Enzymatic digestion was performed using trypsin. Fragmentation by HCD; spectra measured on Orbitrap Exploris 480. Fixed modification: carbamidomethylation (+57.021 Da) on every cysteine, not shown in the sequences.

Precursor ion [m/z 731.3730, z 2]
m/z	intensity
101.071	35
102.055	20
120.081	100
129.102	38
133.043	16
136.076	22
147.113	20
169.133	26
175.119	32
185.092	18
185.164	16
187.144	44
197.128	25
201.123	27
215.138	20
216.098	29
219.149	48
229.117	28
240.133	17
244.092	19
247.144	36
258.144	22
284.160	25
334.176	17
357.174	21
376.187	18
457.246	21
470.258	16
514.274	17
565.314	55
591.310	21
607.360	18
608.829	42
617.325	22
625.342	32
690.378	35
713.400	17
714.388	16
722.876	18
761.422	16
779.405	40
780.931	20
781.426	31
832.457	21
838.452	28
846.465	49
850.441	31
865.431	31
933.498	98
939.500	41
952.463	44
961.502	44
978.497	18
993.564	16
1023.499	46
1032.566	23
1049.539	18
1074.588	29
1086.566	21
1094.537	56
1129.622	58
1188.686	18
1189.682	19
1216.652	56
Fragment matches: 175.119 y1; 625.342 y5; 838.452 y7; 939.500 y8; 470.258 y8(2+); 1086.566 y9; 617.325 y10(2+); 229.117 b2; 376.187 b3; 201.123 a2; 102.055 Imm-E; 120.081 Imm-F
Top hit: IDFFTNVAHEIR - strong, 90%
Chemical formula: C67H100N18O19 | Precursor error: -6.7 ppm | Share of listed intensity explained: 20% | Bond coverage: 6 of 11 | Residues whose order the peaks leave open: I1-D2, N6-V7, A8-I11